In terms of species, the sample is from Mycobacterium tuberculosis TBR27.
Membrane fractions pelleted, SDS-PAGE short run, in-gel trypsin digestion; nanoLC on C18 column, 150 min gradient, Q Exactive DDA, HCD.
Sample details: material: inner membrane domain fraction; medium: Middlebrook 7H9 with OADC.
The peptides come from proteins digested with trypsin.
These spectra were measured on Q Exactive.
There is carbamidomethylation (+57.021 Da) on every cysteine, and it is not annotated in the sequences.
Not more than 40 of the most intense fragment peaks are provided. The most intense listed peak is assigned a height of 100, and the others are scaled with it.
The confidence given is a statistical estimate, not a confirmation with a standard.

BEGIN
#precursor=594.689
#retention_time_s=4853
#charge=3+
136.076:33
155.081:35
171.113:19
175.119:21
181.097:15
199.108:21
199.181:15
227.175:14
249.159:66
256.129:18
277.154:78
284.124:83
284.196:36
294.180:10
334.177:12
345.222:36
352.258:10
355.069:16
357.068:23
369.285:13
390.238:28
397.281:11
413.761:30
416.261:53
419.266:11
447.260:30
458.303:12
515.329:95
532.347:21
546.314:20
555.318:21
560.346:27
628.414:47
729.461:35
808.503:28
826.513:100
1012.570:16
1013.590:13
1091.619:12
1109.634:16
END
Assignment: LYLIGIPGEPTIVAGLR
Probability: 0.99
Elemental formula: C84H140N20O22; Intensity explained: 90%; Cleavages seen: 12 of 16; Organism: Mycobacterium tuberculosis
Explained peaks: {"175.119": "y(1)", "345.222": "y(3)", "416.261": "y(4)", "515.329": "y(5)", "628.414": "y(6)", "729.461": "y(7)", "826.513": "y(8)", "413.761": "y(8) 2+", "1012.570": "y(10)", "1109.634": "y(11)", "555.318": "y(11) 2+", "277.154": "b(2)", "390.238": "b(3)", "560.346": "b(5)", "808.503": "y(8)-H2O", "1091.619": "y(11)-H2O", "546.314": "y(11)-H2O 2+", "249.159": "a(2)", "532.347": "a(5)", "155.081": "internal PG", "171.113": "internal IG", "181.097": "internal PT-H2O", "199.108": "internal PT", "199.181": "internal LI-CO", "227.175": "internal LI", "284.124": "internal PGE", "284.196": "internal LIG", "397.281": "internal LIGI", "447.260": "internal YLIG", "136.076": "imm. Y", "1013.590": "y(10) 13C"}